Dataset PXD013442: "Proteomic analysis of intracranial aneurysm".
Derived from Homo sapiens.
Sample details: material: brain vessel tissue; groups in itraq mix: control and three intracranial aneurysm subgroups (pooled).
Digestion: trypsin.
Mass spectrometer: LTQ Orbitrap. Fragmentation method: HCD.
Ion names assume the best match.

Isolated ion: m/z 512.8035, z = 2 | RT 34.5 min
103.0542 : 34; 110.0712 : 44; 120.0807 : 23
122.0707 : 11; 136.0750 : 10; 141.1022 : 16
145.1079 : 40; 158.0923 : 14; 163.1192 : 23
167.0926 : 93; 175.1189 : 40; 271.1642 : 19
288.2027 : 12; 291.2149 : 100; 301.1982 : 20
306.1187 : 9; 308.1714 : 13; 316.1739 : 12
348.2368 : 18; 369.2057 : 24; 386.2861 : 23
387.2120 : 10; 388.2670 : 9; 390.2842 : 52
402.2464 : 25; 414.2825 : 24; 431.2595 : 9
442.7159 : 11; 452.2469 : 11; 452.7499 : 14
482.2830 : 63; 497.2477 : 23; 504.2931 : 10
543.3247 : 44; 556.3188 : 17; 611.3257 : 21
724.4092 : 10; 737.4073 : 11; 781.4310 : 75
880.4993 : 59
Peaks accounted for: 110.0712: imm(H); 145.1079: intact tag; 158.0923: y1-NH3; 175.1189: y1; 288.2027: y2; 301.1982: b2; 369.2057: b5++; 386.2861: a3; 414.2825: b3; 482.2830: y3; 504.2931: precursor-NH3++; 543.3247: b4; 611.3257: y4; 724.4092: y5; 737.4073: b5; 781.4310: y6
Leading candidate: (itraq4)-VGLEH(cam)LR [90%]
Modified residues: an iTRAQ 4-plex tag on the N-terminus and carbamidomethylation on H5; Formula: C42[13C]3H77N14[15N]O12; Calculated mass: 1023.5947 Da; Precursor mass error: -2.2 ppm; Share of listed intensity explained: 43%; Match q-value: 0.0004; From protein: Collagen alpha-3(VI) chain (COL6A3, P12111); Residues: 1721-1727; Measured neutral mass: 1023.592 Da; Stretches of unproven order: none